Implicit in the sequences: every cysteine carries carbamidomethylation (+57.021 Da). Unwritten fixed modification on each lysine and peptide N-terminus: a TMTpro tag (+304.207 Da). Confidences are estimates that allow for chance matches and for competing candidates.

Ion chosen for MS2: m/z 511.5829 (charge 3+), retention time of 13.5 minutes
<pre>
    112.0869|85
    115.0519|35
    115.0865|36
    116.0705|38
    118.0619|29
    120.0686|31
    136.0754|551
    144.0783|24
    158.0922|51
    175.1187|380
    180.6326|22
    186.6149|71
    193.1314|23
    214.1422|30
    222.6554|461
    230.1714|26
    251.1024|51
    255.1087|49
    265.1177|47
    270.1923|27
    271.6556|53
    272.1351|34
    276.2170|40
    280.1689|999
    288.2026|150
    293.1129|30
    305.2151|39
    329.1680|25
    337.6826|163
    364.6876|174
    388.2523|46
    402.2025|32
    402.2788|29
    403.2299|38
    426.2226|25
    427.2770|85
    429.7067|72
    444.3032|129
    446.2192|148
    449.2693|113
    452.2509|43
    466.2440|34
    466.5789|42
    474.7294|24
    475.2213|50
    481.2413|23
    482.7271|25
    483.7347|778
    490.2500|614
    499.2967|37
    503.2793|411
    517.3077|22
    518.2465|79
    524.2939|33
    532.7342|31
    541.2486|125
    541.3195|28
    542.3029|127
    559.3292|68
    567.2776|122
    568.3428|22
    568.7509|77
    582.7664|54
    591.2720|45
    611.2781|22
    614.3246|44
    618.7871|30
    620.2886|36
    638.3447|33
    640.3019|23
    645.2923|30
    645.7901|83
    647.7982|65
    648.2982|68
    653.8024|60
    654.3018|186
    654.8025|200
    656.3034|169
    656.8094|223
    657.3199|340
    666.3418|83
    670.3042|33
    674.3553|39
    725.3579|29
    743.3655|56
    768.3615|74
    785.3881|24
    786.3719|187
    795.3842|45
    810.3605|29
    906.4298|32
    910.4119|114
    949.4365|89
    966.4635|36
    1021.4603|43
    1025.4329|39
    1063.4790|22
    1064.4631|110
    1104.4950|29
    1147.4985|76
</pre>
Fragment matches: 112.09 -> Imm-R-NH3, 136.08 -> Imm-Y, 158.09 -> y1-NH3, 175.12 -> y1, 214.14 -> y3-NH3 2+, 222.66 -> y3 2+, 265.12 -> YE-CO internal, 270.19 -> y2-H2O, 271.66 -> y4-NH3 2+, 272.14 -> DR internal, 280.17 -> y4 2+, 288.20 -> y2, 293.11 -> YE internal, 305.22 -> tag ion, 329.17 -> y5-NH3 2+, 337.68 -> y5 2+, 402.20 -> y6 2+, 427.28 -> y3-NH3, 444.30 -> y3, 452.25 -> b1, 474.73 -> y7-H2O 2+, 475.22 -> y7-NH3 2+, 483.73 -> y7 2+, 490.25 -> prec-CH4SO 3+, 503.28 -> b2-CH4SO, 532.73 -> y8-NH3 2+, 541.25 -> y8 2+, 541.32 -> y4-H2O, 542.30 -> y4-NH3, 559.33 -> y4, 567.28 -> b2, 666.34 -> b3-CH4SO, 674.36 -> y5, 785.39 -> y6-H2O, 786.37 -> y6-NH3, 795.38 -> b4-CH4SO, 910.41 -> b5-CH4SO, 949.44 -> y7-NH3, 966.46 -> y7, 1025.43 -> b6-CH4SO, 1063.48 -> y8-H2O, 1064.46 -> y8-NH3
Interpretation: M[+15.9949]DYEDDRLR
Estimated probability: 99%
Other possibilities: nothing close
Mods: oxidation on M1; Molecular formula: C57[13C]7H102N16[15N]2O23S; Share of listed intensity explained: 64%; Bond coverage: 8 of 8; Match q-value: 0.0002; From protein: Matrin-3 (MATR3, P43243); Protein positions: 217-225; Organism: Homo sapiens; Observed mass: 1531.727 Da

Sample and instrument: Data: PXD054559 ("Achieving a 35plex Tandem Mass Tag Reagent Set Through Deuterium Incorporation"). Species sampled: Homo sapiens. Recorded for this sample: material: cells. The proteins underwent trypsin digestion. The peptide ions were fragmented by HCD.